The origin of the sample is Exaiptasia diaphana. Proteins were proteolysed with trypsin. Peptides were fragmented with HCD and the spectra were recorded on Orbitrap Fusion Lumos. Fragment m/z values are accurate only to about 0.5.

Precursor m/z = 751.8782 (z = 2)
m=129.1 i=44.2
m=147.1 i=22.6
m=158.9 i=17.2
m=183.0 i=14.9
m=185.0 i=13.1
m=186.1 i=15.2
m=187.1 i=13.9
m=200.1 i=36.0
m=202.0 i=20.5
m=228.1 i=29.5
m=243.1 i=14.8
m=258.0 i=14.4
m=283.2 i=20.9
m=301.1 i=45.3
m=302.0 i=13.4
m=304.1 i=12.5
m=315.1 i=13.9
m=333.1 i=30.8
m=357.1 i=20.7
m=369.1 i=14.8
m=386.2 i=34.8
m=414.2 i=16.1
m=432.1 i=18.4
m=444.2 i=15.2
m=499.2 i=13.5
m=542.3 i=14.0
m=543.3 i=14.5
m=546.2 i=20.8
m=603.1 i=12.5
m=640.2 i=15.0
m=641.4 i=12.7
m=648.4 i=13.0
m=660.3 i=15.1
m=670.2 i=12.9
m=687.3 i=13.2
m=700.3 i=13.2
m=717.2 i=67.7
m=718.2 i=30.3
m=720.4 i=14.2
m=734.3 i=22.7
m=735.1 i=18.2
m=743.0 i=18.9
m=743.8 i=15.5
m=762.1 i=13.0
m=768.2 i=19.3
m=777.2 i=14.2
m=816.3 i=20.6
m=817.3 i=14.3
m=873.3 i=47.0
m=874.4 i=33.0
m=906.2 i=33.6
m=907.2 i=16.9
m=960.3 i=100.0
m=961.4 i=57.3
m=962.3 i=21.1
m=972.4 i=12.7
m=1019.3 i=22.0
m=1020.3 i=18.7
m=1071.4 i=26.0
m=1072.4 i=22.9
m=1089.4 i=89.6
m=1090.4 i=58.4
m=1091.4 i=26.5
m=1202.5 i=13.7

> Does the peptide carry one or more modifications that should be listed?
No modifications to list.

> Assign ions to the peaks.
147.1 → y1
333.1 → y3
432.1 → y4
546.2 → y5
660.3 → y6
717.2 → y7
816.3 → y8
873.3 → y9
960.3 → y10
1089.4 → y11
1202.5 → y12
301.1 → b3
414.2 → b4
687.3 → b7
1071.4 → b11
129.1 → y1-H2O
258.0 → y2-H2O
315.1 → y3-H2O
700.3 → y7-NH3
670.2 → b7-NH3
768.2 → b8-H2O
158.9 → a2
386.2 → a4
743.0 → prec-H2O++
718.2 → y7 13C
874.4 → y9 13C
961.4 → y10 13C
1090.4 → y11 13C

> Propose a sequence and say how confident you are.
{"VSNIESGVGNNVGEK": "firm"}

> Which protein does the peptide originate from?
Uncharacterized protein (A0A913YTT5), residues 586 to 600.